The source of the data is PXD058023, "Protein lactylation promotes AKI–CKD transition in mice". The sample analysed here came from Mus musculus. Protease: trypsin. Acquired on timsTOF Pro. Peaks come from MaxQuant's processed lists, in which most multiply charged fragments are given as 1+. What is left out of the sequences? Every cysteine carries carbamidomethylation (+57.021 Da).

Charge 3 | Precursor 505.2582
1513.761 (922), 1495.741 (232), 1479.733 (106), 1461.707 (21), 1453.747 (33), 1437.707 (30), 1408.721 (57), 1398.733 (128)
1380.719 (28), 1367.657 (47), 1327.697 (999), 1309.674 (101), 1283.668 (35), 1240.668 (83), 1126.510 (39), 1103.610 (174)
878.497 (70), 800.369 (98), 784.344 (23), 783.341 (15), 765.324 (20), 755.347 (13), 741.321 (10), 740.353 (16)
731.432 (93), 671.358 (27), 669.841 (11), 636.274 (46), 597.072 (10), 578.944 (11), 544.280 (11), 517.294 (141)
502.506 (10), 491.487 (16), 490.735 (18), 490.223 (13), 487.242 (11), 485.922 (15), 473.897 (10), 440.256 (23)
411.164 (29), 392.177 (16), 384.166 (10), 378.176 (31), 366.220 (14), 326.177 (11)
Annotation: 517.294 = y4 | 731.432 = y5 +K[hydroxyisobutyryl] | 366.220 = y5^2+ | 878.497 = y6 +F | 1103.610 = y8 +PQ | 1240.668 = y9 +H | 1327.697 = y10 +S | 1398.733 = y11 +A | 411.164 = b4 | 636.274 = b6 +PQ | 783.341 = b7 +F | 392.177 = b7^2+ | 1126.510 = b9 +K[hydroxyisobutyryl]E | 1367.657 = b11 +IQ | 1309.674 = y10-18 | 1380.719 = y11-18 | 765.324 = b7-18 | 490.735 = b8-17^2+ | 755.347 = a7 | 1513.761 = parent
Peptide matches:
- DASHPQFK[hydroxyisobutyryl]EIQK, probability 90%
Modified residues: hydroxyisobutyrylation on K8
Formula: C67H104N18O22
Calculated monoisotopic mass: 1512.7573 Da
Mass error: -3.0 ppm
Intensity explained: 77%
Bond coverage: 9 of 11
From protein: Isochorismatase domain-containing protein 2A (Isoc2a, P85094)
Location: 171-182
Species: Mus musculus
Neutral mass: 1512.753 Da
Order not fixed by the main ion series: P5-Q6, I10-Q11